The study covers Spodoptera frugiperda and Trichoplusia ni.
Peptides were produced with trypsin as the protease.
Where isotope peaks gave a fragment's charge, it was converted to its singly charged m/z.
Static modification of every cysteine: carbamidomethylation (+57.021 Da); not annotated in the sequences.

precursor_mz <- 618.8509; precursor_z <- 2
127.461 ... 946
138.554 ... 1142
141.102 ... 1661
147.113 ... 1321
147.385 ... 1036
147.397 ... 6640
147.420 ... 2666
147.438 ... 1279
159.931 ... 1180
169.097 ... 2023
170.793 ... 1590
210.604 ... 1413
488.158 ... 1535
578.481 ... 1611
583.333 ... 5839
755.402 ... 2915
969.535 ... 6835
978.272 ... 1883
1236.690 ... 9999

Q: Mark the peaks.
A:
y1+ +K 147.113
y6+ 755.402
y8+ +TI 969.535
y10++ +PV 583.333
b2+ +AP 169.097
a2+ 141.102
precursor+ 1236.690

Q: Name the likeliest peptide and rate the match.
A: APVTIHETLQK (prob. 99%)

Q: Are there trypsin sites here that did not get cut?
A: Missed cleavages: none.